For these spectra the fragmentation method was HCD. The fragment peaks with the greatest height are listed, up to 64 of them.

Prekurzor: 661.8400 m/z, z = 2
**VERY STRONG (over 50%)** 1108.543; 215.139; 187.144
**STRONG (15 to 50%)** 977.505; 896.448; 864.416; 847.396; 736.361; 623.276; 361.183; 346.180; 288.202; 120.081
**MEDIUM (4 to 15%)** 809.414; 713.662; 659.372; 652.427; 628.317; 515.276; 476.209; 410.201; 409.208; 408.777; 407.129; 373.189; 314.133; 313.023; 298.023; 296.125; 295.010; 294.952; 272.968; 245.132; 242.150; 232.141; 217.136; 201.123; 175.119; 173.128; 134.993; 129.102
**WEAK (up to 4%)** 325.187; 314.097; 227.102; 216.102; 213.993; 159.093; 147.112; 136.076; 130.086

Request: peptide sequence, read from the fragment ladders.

A neutral mass of 1321.665 Da follows from the precursor at m/z 661.8400 with charge 2+.

Start at 19.018 (water plus a proton) and follow the y series from the C-terminus:
y1 175.119: +156.101 = R
y2 232.141: +57.022 = G
y3 361.183: +129.042 = E
y4 476.209: +115.026 = D
y5 623.276: +147.067 = F
y6 736.361: +113.085 = L/I
y7 864.416: +128.055 = Q
y8 977.505: +113.089 = L/I
y9 1108.543: +131.038 = M
From the final y ion to the full peptide (MH+): 214.13 = possibly L/I + T

Reading the b ions from the N-terminus, with a proton (1.007) as the start:
b2 215.139: +214.132 = possibly L/I + T
b3 346.180: +131.041 = M

The steps fix {214.132}MLQLFDEGR, where a mass stands for residues that they leave open. L = Leu or Ile.

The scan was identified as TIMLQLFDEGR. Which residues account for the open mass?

Gap 214.132 -> TI (214.132)
Calculated mass 1321.670 Da; observed 1321.665 Da.

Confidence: high
Ion assignments: 120.081 = immonium F, 175.119 = y1, 187.144 = a2, 215.139 = b2, 217.136 = int. IM-CO, 232.141 = y2, 242.150 = int. LQ, 245.132 = int. IM, 346.180 = b3, 361.183 = y3, 373.189 = int. MLQ, 476.209 = y4, 623.276 = y5, 736.361 = y6, 847.396 = y7-NH3, 864.416 = y7, 977.505 = y8, 1108.543 = y9